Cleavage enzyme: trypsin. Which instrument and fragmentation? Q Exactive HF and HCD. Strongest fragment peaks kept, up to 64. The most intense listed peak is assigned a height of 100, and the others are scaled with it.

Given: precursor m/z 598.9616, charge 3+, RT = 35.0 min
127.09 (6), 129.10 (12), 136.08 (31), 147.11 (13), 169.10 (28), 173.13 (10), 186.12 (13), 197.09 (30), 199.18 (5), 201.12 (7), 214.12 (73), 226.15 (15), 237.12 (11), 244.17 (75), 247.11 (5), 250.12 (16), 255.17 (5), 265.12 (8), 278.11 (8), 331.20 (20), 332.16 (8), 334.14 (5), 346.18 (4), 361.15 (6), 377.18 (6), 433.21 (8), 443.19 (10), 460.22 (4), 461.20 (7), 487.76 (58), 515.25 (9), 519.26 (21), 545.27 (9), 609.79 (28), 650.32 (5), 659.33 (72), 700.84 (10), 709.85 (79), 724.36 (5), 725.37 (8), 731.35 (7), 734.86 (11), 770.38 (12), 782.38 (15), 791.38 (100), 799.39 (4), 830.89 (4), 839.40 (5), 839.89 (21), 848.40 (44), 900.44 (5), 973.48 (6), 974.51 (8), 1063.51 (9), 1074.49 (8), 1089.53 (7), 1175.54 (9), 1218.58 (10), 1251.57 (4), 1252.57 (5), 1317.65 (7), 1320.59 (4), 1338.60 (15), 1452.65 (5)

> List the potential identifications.
VNYTVEDIRADGMSPK (prob. 99%)

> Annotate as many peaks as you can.
791.38 is y14²⁺, 709.85 is y13²⁺, 244.17 is y2, 214.12 is b2, 659.33 is y12²⁺, 487.76 is y9²⁺, 848.40 is y15²⁺, 136.08 is Y immonium, 197.09 is b2-NH3, 609.79 is y11²⁺, 519.26 is y5, 839.89 is y15-NH3²⁺, 331.20 is y3, 250.12 is int(NY-CO), 226.15 is y2-H2O, 782.38 is y14-H2O²⁺, 186.12 is a2, 147.11 is y1, 129.10 is y1-H2O, 237.12 is int(YT-CO), 700.84 is y13-H2O²⁺, 173.13 is int(TV-CO), 1218.58 is y11, 545.27 is y10²⁺, 265.12 is int(YT), 974.51 is y9, 278.11 is int(NY), 461.20 is b4-NH3, 201.12 is int(TV), 1089.53 is y10, 1317.65 is y12, 377.18 is b3, 247.11 is int(YT-H2O), 839.40 is y15-H2O²⁺, 650.32 is y12-H2O²⁺, 460.22 is b4-H2O

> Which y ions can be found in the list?
y1, y2, y3, y5, y9, y10, y11, y12, y13, y14 and y15.

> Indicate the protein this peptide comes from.
DNA-directed RNA polymerase subunit alpha (rpoA, P73297), residues 176 to 191.

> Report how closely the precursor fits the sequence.
We calculate m/z 598.9612, so the error is +0.7 ppm.